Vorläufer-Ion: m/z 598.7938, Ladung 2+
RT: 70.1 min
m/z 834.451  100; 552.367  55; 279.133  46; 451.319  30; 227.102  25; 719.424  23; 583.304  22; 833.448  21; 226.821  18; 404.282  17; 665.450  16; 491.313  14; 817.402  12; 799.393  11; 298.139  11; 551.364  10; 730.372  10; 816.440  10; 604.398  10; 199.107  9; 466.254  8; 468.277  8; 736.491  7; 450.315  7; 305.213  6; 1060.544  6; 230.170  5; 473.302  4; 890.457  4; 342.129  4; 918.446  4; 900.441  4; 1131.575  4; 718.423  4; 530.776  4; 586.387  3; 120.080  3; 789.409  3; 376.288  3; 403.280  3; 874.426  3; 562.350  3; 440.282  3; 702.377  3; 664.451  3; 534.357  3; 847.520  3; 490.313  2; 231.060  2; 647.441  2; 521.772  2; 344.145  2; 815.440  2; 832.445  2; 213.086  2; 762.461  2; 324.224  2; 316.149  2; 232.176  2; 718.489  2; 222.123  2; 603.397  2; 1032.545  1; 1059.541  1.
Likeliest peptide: [TMTpro]-YDFSTPY - high, 95%
Mods: a TMTpro tag on the N-terminus
Calculated mass: 1195.5722 Da
Mass error: +0.7 ppm
Explained intensity: 23%
Cleavages seen: 5 of 6
Observed mass: 1195.573 Da
Peak labels: [(120.080, "immonium F"), (279.133, "y2"), (305.213, "cleaved tag"), (440.282, "a1"), (468.277, "b1"), (583.304, "b2"), (702.377, "a3"), (730.372, "b3"), (789.409, "a4"), (799.393, "b4-H2O"), (817.402, "b4"), (890.457, "a5"), (900.441, "b5-H2O"), (918.446, "b5")]

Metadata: Protease for the digest: trypsin. The measurements were made on Orbitrap Fusion Lumos.